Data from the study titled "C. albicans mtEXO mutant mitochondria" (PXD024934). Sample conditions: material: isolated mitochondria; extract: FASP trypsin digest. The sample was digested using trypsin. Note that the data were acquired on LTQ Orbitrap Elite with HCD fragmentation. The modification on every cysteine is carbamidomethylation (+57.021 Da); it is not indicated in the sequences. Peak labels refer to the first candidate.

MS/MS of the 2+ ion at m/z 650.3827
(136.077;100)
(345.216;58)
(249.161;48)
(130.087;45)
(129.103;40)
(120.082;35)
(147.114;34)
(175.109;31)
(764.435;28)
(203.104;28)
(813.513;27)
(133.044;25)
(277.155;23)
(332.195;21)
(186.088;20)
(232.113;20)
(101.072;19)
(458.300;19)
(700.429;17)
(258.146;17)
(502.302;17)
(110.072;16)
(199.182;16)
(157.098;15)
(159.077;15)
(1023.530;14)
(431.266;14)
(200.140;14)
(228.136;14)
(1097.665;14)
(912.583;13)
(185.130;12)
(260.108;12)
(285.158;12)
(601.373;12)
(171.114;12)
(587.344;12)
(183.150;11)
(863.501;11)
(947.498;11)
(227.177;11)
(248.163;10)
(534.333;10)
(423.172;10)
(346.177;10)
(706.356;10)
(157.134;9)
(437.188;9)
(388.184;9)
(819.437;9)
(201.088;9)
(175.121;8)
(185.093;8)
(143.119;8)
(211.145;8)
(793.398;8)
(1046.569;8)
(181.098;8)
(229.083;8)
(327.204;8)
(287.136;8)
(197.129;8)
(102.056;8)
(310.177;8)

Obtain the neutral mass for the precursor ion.
1298.751 Da [(m/z − 1.00728) × 2].

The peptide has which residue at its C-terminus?
Lysine (K)

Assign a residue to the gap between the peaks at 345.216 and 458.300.
Gap 113.084: leucine or isoleucine (L/I), residue mass 113.084.

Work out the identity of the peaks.
147.114 y1 +K; 248.163 y2 +T; 345.216 y3 +P; 458.300 y4 +L; 587.344 y5 +E; 700.429 y6 +L; 813.513 y7 +L; 912.583 y8 +V; 1097.665 y10 +GQ; 203.104 b2 +TT; 388.184 b4 +GQ; 129.103 y1-H2O; 130.087 y1-NH3; 327.204 y3-H2O; 185.093 b2-H2O; 175.109 a2; 285.158 internal GQV; 287.136 internal TGQ; 101.072 imm. Q; 102.056 imm. E

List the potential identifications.
* TTGQVLLELPTK, 0.99
Probable co-eluting peptide: LYCVYVAVGQK (2+, m/z 650.34): 277.155 b2; 332.195 y3; 431.266 y4; 437.188 b3; 502.302 y5; 601.373 y6; 764.435 y7; 863.501 y8; 1023.530 y9